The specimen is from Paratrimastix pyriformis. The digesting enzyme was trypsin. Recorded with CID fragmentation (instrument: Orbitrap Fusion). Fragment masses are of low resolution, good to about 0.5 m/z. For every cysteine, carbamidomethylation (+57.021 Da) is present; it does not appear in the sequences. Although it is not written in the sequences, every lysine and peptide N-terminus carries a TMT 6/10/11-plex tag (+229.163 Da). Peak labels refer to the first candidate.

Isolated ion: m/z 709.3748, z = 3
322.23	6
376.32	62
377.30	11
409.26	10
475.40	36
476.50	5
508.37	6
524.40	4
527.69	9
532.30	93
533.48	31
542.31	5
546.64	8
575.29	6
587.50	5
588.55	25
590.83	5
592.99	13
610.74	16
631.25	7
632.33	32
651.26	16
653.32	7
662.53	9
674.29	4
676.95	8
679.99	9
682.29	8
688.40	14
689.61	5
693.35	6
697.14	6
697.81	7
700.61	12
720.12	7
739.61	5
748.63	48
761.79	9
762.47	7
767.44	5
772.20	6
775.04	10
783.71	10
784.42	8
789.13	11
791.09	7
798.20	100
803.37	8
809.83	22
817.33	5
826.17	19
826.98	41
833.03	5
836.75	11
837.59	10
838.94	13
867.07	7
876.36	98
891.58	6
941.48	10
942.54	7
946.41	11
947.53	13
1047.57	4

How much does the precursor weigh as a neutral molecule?
2125.103 Da, which is the difference m/z − 1.00728 multiplied by 3.

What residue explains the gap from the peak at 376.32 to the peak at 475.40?
The residue matching the gap of 99.08 is valine (V), residue mass 99.07.

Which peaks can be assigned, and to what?
376.32 → y1
475.40 → y2
532.30 → y3
688.40 → y5
803.37 → y6
590.83 → y9++
946.41 → b6
1047.57 → b7
524.40 → b7++
662.53 → b9++
748.63 → b11++
798.20 → b12++
876.36 → b14++
653.32 → b9-H2O++
817.33 → b13-H2O++
674.29 → a4
377.30 → y1 isotope
476.50 → y2 isotope
533.48 → y3 isotope

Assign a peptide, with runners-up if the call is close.
VMNQMLTEM[Oxidation]DGVGVK
Confidence: 99%

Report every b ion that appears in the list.
b6, b7, b9, b11, b12 and b14.

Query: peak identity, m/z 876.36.
The peak at m/z 876.36 is b14++: the first 14 residues (VMNQMLTEMDGVGV), charge 2+.

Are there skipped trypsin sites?
Missed cleavages: none.

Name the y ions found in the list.
y1, y2, y3, y5, y6 and y9.